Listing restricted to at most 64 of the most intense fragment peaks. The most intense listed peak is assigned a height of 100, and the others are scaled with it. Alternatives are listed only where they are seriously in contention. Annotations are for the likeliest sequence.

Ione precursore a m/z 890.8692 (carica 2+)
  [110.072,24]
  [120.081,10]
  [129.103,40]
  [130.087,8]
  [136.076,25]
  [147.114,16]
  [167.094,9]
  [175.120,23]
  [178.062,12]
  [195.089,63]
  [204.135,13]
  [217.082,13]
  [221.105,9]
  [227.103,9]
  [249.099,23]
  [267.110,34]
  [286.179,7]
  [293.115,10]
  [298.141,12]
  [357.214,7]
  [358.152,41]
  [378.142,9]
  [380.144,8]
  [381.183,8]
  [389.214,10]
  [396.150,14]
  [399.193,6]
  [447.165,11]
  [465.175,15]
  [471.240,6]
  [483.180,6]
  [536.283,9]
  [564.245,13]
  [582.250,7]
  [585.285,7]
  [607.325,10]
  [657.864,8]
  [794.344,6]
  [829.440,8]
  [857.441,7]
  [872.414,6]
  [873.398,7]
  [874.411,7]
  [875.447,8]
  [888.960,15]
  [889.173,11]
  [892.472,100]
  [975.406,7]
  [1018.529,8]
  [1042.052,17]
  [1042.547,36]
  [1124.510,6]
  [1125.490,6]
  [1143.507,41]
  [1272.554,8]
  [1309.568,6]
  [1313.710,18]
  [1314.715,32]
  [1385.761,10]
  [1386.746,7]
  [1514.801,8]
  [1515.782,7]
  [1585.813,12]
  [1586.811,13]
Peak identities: y1 +R (175.120) | y9 (975.406) | y11 +PA (1143.507) | y12 +E (1272.554) | b2 +SE (217.082) | b3 +Y (380.144) | y11-H2O (1125.490) | imm Y (136.076)
Best match: SEYEEPASEYGSGYGR
Reliability: 90%
Theoretical neutral mass: 1779.7224 Da
Mass error: +0.8 ppm
Share of listed intensity explained: 13%
Bonds covered: 6 of 15
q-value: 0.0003
Residues the ladder does not order: S1-E2, P6-A7, S8-G15

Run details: Digestion was done with trypsin. For these spectra the fragmentation method was HCD.